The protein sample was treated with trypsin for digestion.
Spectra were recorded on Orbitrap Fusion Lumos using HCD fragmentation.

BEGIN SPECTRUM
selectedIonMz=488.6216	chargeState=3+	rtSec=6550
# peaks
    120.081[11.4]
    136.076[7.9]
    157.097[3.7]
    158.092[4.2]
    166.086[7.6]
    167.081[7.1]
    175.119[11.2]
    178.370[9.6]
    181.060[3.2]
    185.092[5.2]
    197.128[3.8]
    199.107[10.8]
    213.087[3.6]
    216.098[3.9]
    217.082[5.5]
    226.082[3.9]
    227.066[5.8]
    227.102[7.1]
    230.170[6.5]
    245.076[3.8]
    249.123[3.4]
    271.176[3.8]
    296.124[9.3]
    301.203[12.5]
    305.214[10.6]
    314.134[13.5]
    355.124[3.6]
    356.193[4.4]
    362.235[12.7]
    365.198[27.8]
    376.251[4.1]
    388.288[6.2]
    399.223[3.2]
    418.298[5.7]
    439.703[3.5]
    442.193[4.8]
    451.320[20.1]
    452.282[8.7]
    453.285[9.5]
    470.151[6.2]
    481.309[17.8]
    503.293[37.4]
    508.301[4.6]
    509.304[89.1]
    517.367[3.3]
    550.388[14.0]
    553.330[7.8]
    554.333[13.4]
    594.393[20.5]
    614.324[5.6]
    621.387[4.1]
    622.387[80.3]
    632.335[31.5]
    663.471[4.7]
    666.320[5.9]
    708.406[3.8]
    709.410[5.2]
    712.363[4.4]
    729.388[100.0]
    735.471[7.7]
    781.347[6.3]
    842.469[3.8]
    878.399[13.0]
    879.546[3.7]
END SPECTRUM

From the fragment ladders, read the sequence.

Precursor at m/z 488.6216 and 3+, hence neutral mass 1462.843 Da.

We read the y series from the C-terminus, starting from water plus a proton (19.018):
y1 175.119: +156.101 = R
y 503.293: +328.174 = a gap that this step does not resolve
y 632.335: +129.042 = E
y 729.388: +97.053 = P
y 842.469: +113.081 = L/I
The gap from the last y ion to the whole peptide (MH+) is 621.38, which corresponds to a gap that this step does not resolve

Starting from a proton (1.007), the b series reads from the N-terminus:
b1 362.235: +361.228 = G with the terminal +304.21
b2 509.304: +147.069 = F
b3 622.387: +113.083 = L/I
b4 735.471: +113.084 = L/I

Result: (+304.21)-GFLLPE[gap 328.174]R, incomplete where a mass is shown. Mass does not tell L from I, so L stands for either.

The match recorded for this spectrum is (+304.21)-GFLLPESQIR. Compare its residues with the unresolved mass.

SQI accounts for the 328.174 gap (calc. 328.175).
Its calculated mass is 1462.847 Da, and the precursor gives 1462.843.

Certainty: confident, 99%
Annotation:
175.119,y1+
503.293,y4+
632.335,y5+
729.388,y6+
365.198,y6++
842.469,y7+
362.235,b1+
509.304,b2+
622.387,b3+
735.471,b4+
158.092,y1-NH3+
271.176,y2-NH3+
614.324,y5-H2O+
712.363,y6-NH3+
356.193,y6-H2O++
481.309,a2+
594.393,a3+
199.107,PE-CO internal
216.098,SQ internal
217.082,ES internal
227.102,PE internal
296.124,PES-H2O internal
314.134,PES internal
442.193,PESQ internal
120.081,F immonium
305.214,cleaved tag